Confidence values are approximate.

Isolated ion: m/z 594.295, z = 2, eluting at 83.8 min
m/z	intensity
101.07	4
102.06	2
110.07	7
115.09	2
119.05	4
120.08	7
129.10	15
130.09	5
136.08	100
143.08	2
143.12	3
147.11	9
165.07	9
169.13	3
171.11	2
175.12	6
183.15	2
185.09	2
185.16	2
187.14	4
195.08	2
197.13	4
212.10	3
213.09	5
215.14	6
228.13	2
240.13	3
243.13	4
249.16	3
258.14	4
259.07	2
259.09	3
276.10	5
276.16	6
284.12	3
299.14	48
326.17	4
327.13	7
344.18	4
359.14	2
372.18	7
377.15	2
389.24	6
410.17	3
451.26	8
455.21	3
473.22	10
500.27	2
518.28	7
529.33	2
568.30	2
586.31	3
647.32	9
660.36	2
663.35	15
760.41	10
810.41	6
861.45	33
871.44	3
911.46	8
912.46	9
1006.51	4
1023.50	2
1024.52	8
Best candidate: YYTLEEIQ(+0.98)K, 99%
Molecular formula: C55H82N10O19
Theoretical neutral mass: 1186.5758 Da
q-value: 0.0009
Protein match: Cytochrome b5 (Cyb5a, P56395)
Precursor neutral mass: 1186.575 Da
Fragment annotation:
101.07	4	unassigned
102.06	2	imm. E
110.07	7	unassigned
115.09	2	unassigned
119.05	4	unassigned
120.08	7	unassigned
129.10	15	y1-H2O
130.09	5	y1-NH3
136.08	100	imm. Y
143.08	2	unassigned
143.12	3	unassigned
147.11	9	y1
165.07	9	unassigned
169.13	3	unassigned
171.11	2	unassigned
175.12	6	unassigned
183.15	2	unassigned
185.09	2	unassigned
185.16	2	unassigned
187.14	4	internal TL-CO
195.08	2	unassigned
197.13	4	internal TL-H2O
212.10	3	unassigned
213.09	5	unassigned
215.14	6	internal TL
228.13	2	unassigned
240.13	3	unassigned
243.13	4	internal LE
249.16	3	unassigned
258.14	4	y2-H2O
259.07	2	unassigned
259.09	3	unassigned
276.10	5	unassigned
276.16	6	y2
284.12	3	unassigned
299.14	48	a2
326.17	4	internal TLE-H2O
327.13	7	b2
344.18	4	internal TLE
359.14	2	unassigned
372.18	7	internal LEE
377.15	2	unassigned
389.24	6	y3
410.17	3	b3-H2O
451.26	8	unassigned
455.21	3	unassigned
473.22	10	internal TLEE
500.27	2	y4-H2O
518.28	7	y4
529.33	2	unassigned
568.30	2	unassigned
586.31	3	unassigned
647.32	9	y5
660.36	2	unassigned
663.35	15	unassigned
760.41	10	y6
810.41	6	unassigned
861.45	33	y7
871.44	3	unassigned
911.46	8	unassigned
912.46	9	unassigned
1006.51	4	y8-H2O
1023.50	2	unassigned
1024.52	8	y8

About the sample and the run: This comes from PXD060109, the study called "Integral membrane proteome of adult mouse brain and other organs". Source species: Mus musculus. The digest was prepared with trypsin.